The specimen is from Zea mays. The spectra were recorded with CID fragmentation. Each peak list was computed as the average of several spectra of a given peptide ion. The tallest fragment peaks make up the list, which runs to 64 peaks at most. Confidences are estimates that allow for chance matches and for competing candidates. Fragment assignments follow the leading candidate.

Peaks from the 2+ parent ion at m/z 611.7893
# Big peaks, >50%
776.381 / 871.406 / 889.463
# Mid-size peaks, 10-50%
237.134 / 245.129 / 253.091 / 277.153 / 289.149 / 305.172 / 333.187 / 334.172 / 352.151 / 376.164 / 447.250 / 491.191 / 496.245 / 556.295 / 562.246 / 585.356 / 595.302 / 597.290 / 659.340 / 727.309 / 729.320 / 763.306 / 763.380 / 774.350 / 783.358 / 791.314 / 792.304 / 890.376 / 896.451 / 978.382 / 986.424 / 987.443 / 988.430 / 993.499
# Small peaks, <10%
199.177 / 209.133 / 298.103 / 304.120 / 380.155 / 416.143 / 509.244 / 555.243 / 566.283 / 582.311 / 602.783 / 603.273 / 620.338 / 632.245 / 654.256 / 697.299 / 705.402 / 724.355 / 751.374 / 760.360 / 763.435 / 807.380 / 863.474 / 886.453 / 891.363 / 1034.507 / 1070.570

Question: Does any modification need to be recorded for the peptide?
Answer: No, nothing to report.

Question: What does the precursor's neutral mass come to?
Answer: 1221.564 Da, from (m/z − 1.00728) × 2.

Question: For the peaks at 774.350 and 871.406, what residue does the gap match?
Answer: The residue mass of proline (P) is 97.053, which matches the gap of 97.056.

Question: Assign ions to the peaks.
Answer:
333.187,y2 +WK
496.245,y3 +Y
774.350,y5 +MF
871.406,y6 +P
986.424,y7 +D
562.246,y8²⁺ +H
237.134,b2 +VH
352.151,b3 +D
727.309,b6 +PMF
890.376,b7 +Y
209.133,a2
602.783,precursor-H2O²⁺
603.273,precursor-NH3²⁺
376.164,int PMF
491.191,int DPMF
987.443,y7 13C
988.430,y7 13C2

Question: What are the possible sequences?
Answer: {"VHDPMFYWK": "high, 99%"}

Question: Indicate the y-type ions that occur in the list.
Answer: y2, y3, y5, y6, y7 and y8.

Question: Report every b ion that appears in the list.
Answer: b2, b3, b6 and b7.

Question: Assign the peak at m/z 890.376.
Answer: You are looking at b7 at m/z 890.376, which corresponds to the first 7 residues (VHDPMFY), charge 1+.